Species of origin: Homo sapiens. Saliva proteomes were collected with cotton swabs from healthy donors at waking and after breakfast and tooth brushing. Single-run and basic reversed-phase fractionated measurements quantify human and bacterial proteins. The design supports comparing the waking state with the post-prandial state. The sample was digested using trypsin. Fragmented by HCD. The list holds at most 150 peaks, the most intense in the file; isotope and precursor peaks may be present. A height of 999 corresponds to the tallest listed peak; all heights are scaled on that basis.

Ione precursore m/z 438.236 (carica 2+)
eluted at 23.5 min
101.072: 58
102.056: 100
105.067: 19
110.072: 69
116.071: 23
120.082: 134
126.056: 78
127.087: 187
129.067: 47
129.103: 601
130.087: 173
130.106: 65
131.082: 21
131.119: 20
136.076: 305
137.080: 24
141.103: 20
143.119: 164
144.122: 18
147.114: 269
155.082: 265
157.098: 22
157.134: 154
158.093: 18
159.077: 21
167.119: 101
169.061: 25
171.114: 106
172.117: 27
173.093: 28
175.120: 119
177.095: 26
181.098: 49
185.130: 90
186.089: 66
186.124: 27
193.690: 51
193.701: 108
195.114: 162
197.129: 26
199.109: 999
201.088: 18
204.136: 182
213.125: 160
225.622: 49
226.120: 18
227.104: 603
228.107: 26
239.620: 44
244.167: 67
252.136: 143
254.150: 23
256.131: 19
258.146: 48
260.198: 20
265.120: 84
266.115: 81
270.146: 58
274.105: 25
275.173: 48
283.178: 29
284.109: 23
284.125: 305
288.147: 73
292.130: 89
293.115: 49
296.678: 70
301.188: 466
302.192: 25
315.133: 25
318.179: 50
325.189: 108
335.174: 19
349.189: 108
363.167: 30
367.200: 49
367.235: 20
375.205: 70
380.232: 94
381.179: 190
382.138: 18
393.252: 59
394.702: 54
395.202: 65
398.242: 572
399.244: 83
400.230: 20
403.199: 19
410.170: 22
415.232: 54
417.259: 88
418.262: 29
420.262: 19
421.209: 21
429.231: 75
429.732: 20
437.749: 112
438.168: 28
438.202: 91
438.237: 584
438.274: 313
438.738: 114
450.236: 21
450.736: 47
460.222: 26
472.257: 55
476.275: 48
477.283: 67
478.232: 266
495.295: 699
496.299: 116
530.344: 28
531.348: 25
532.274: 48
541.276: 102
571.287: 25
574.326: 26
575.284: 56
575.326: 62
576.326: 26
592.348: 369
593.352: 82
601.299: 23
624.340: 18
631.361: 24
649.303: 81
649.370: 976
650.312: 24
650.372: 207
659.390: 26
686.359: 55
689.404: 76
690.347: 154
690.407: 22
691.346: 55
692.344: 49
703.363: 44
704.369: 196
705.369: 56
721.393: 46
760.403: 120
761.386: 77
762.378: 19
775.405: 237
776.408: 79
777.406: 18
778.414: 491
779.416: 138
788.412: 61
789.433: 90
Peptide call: PQ(+0.98)GPPPPGK
Probability correct: 99%
Modified residues: deamidation on Q2 | Theoretical neutral mass: 874.4549 Da | Cleavages seen: 8 of 8 | Precursor neutral mass: 874.457 Da | Order not shown by the fragments: none
Annotation:
127.09	GP-CO internal
129.10	y1-H2O
130.09	y1-NH3
130.11	y1-H2O isotope
147.11	y1
155.08	GP internal
167.12	PP-CO internal
186.12	y2-H2O
195.11	PP internal
199.11	a2
204.14	y2
227.10	b2
228.11	b2 isotope
252.14	GPP internal
256.13	a3
266.12	b3-H2O
283.18	y3-H2O
284.13	b3
296.68	y6(2+)
301.19	y3
302.19	y3 isotope
325.19	y7(2+)
349.19	GPPP internal
363.17	b4-H2O
380.23	y4-H2O
381.18	b4
398.24	y4
399.24	y4 isotope
429.23	precursor-H2O(2+)
429.73	precursor-H2O(2+) isotope
438.24	precursor(2+)
438.74	precursor(2+) isotope
450.24	a5
460.22	b5-H2O
478.23	b5
495.30	y5
496.30	y5 isotope
575.28	b6
575.33	y6-NH3
576.33	y6-NH3 isotope
592.35	y6
593.35	y6 isotope
649.37	y7
650.37	y7 isotope
761.39	y8-NH3
778.41	y8
779.42	y8 isotope